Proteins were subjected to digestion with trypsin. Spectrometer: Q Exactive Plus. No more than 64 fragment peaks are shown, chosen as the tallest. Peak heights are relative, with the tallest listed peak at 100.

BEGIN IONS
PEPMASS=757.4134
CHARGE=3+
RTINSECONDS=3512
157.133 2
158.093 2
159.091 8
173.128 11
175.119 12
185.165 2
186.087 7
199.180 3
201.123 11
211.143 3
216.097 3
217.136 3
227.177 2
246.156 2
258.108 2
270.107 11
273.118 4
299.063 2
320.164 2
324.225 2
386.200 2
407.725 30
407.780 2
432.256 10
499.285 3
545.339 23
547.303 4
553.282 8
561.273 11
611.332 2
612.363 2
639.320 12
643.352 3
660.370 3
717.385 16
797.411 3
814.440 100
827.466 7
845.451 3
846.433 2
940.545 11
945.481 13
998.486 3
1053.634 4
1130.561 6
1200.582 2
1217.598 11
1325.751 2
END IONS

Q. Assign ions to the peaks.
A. 175.119 is y1 | 246.156 is y2 | 432.256 is y4 | 545.339 is y5 | 660.370 is y6 | 717.385 is y7 | 814.440 is y8 | 407.725 is y8++ | 945.481 is y9 | 1130.561 is y11 | 1217.598 is y12 | 499.285 is b4 | 827.466 is b7 | 940.545 is b8 | 1053.634 is b9 | 1325.751 is b12 | 158.093 is y1-NH3 | 797.411 is y8-NH3 | 173.128 is int(LS-CO) | 186.087 is int(GQ) | 199.180 is int(LL-CO) | 201.123 is int(LS) | 216.097 is int(SQ) | 227.177 is int(LL) | 258.108 is int(EQ) | 270.107 is int(PGD) | 273.118 is int(SGQ) | 386.200 is int(KEQ)

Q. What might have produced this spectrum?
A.
  LKEQLSQLLSGQMPGDISVAR, confident

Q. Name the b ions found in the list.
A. b4, b7, b8, b9 and b12.